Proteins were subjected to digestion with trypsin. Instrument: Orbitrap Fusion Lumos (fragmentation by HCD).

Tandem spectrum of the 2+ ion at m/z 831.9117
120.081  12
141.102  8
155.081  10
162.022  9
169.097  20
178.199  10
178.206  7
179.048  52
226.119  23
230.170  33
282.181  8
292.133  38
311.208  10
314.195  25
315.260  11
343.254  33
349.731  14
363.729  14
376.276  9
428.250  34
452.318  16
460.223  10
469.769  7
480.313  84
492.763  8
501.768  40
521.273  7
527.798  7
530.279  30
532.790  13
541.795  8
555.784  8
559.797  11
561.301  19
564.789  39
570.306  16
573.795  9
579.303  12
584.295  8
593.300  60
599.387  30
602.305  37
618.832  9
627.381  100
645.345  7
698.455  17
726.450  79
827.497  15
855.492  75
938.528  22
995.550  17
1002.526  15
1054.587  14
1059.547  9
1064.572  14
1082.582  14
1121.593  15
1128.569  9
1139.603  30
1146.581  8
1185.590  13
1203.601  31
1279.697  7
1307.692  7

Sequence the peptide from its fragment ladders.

The neutral mass of the precursor (m/z 831.9117, 2+) is 1661.809 Da.

Here is the y series, read from the C-terminus and starting from water plus a proton (19.018):
y1 179.048: +160.030 = C(+57.02)
y2 292.133: +113.085 = L/I
y4 460.223: +168.090 = a gap consistent with A + P
Step from the final y ion to the whole peptide (MH+): 1202.59 = a stretch of undetermined residues

b ladder as read from the N-terminus, with a proton (1.007) as the base:
b1 343.254: +342.247 = L/I with the terminal +229.16
b2 480.313: +137.059 = H
b3 627.381: +147.068 = F
b4 726.450: +99.069 = V
b5 855.492: +129.042 = E
b6 1002.526: +147.034 = M(+15.99)
b7 1059.547: +57.021 = G
b8 1146.581: +87.034 = S
b9 1203.601: +57.020 = G

From these steps alone: (tmt)-LHFVEM(ox)GSG[168.090]LC(cam). Mass does not tell L from I, so L stands for either.

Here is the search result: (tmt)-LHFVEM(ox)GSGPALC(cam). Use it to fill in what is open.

PA weighs 168.090, for the gap of 168.090.
Total: 1661.811 Da calculated, 1661.809 Da from the precursor.

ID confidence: confident
Fragment assignments: 120.081 immonium F, 141.102 internal PA-CO, 155.081 internal GP, 169.097 internal PA, 179.048 y1, 226.119 internal GPA, 230.170 intact tag, 282.181 internal PAL, 292.133 y2, 315.260 a1, 343.254 b1, 452.318 a2, 460.223 y4, 480.313 b2, 492.763 b6-H2O(2+), 501.768 b6(2+), 521.273 b7-H2O(2+), 530.279 b7(2+), 564.789 b8-H2O(2+), 573.795 b8(2+), 593.300 b9-H2O(2+), 599.387 a3, 602.305 b9(2+), 627.381 b3, 698.455 a4, 726.450 b4, 827.497 a5, 855.492 b5, 938.528 b6-CH4SO, 995.550 b7-CH4SO, 1002.526 b6, 1059.547 b7, 1082.582 b8-CH4SO, 1128.569 b8-H2O, 1139.603 b9-CH4SO, 1146.581 b8, 1185.590 b9-H2O, 1203.601 b9, 1307.692 b11-CH4SO